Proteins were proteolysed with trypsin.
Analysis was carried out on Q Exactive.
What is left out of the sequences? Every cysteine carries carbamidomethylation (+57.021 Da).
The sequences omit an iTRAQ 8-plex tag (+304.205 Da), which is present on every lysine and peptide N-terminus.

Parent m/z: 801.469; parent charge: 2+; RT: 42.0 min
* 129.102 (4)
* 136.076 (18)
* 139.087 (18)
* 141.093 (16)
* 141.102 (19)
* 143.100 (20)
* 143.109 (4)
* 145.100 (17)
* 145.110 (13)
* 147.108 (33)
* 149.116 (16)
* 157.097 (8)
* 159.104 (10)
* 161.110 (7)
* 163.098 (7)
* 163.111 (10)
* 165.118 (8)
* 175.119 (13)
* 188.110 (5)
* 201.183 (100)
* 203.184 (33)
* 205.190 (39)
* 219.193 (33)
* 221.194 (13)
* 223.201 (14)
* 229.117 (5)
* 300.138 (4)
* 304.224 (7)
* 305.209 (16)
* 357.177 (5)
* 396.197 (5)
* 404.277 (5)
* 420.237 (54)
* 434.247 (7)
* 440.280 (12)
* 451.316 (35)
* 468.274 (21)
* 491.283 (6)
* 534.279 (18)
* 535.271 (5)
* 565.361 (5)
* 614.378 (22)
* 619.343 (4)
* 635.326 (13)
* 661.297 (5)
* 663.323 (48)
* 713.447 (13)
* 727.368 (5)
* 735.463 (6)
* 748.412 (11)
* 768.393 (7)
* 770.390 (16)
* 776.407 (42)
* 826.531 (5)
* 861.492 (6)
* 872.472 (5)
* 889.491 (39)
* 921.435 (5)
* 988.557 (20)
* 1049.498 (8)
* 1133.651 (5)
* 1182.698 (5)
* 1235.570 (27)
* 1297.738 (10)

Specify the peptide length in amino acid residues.
Peptide length = 8 residues.

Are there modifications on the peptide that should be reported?
No, there is none to report.

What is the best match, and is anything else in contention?
DNELLVYK (99%)

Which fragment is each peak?
y1 at 451.316, y2 at 614.378, y3 at 713.447, y4 at 826.531, y7 at 1182.698, b1 at 420.237, b2 at 534.279, b3 at 663.323, b4 at 776.407, b5 at 889.491, b6 at 988.557, a3 at 635.326, a4 at 748.412, a5 at 861.492, int(NEL) at 357.177, imm. Y at 136.076, cleaved tag at 305.209

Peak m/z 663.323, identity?
m/z: 663.323 | Ion: b3 | Description: the first 3 residues (DNE), charge 1+

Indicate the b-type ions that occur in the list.
b1, b2, b3, b4, b5 and b6.

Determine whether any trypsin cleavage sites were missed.
Count: 0.

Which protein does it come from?
Serum amyloid P-component (APCS, P02743), residues 77 to 84.